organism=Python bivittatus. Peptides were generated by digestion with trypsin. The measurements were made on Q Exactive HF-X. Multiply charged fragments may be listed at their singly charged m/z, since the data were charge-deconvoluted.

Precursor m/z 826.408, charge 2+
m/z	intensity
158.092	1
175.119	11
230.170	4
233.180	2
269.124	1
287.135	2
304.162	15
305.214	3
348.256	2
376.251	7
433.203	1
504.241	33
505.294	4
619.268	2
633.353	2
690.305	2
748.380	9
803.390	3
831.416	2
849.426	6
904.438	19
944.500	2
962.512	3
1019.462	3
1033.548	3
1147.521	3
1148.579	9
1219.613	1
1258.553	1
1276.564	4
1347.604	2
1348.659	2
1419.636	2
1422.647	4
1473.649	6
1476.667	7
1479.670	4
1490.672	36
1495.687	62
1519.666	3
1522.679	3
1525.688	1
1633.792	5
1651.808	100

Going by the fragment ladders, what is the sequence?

The precursor appears at m/z 826.408 with charge 2+; its neutral mass is 1650.801 Da.

From a start of water plus a proton (19.018), the y ions read from the C-terminal end:
y1 175.119: +156.101 = R
y2 304.162: +129.043 = E
y3 433.203: +129.041 = E
y4 504.241: +71.038 = A
y5 619.268: +115.027 = D
y6 690.305: +71.037 = A
y7 803.390: +113.085 = L/I
y8 904.438: +101.048 = T
y9 1019.462: +115.024 = D
y10 1147.521: +128.059 = Q
y11 1276.564: +129.043 = E
Intact peptide (MH+) less the final y ion: 375.24 = A with the terminal +304.21

Reading from the N-terminal end, the b series starts at a proton (1.007):
b1 376.251: +375.244 = A with the terminal +304.21
b2 505.294: +129.043 = E
b3 633.353: +128.059 = Q
b4 748.380: +115.027 = D
b5 849.426: +101.046 = T
b6 962.512: +113.086 = L/I
b7 1033.548: +71.036 = A
b8 1148.579: +115.031 = D
b9 1219.613: +71.034 = A
b10 1348.659: +129.046 = E
Interval from the last b ion to the full peptide (MH+ less H2O): 285.14 = maybe E + R, or V + W; order not shown

Calculated mass 1650.802 Da; matched peptide (tmtpro)-AEQDTLADAEER. Note that the steps do not separate L from I.

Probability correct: 99%
Fragment ions:
y(1)-NH3 158.092
y(1) 175.119
y(2)-NH3 287.135
y(2) 304.162
intact tag 305.214
a(1) 348.256
b(1) 376.251
y(3) 433.203
y(4) 504.241
b(2) 505.294
y(5) 619.268
b(3) 633.353
y(6) 690.305
b(4) 748.380
y(7) 803.390
b(5)-H2O 831.416
b(5) 849.426
y(8) 904.438
b(6)-H2O 944.500
b(6) 962.512
y(9) 1019.462
b(7) 1033.548
y(10) 1147.521
b(8) 1148.579
b(9) 1219.613
y(11)-H2O 1258.553
y(11) 1276.564
b(10) 1348.659
prec 1651.808